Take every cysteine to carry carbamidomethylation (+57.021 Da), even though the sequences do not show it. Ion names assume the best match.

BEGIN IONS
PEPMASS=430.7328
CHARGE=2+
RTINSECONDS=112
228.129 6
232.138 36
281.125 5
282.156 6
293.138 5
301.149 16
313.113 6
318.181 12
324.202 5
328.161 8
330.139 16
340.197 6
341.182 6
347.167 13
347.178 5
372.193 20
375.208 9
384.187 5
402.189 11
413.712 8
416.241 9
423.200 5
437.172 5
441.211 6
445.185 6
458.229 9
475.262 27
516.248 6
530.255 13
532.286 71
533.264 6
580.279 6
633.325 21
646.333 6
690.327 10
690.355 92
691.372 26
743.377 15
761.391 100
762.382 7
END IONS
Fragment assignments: {"y8": 761.39, "y7": 690.36, "y5": 532.29, "y2": 232.14, "y4": 475.26, "y6": 633.33, "y8-H2O++": 372.19, "y3-NH3": 330.14, "int GKD": 301.15, "y8-H2O": 743.38, "y3": 347.17, "y4-NH3": 458.23}
Proposed peptide: VAGTGKDGR
Reliability: 99%
Modified residues: none
Formula: C34H61N13O13
Calculated monoisotopic mass: 859.4512 Da
Intensity explained: 67%
Bonds covered: 7 of 8
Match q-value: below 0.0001
From protein: Dihydrolipoyllysine-residue succinyltransferase component of 2-oxoglutarate dehydrogenase complex (sucB, A0A0H3C529)
Location: 132-140
Observed mass: 859.451 Da
Stretches of unproven order: G8-R9

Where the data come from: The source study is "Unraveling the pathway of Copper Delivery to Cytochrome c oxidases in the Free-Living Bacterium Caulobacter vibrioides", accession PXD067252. Organism of origin: Caulobacter vibrioides NA1000. Sample details: strain: NA1000; material: whole cells. Digestion: trypsin. The mass spectrometer was timsTOF Pro.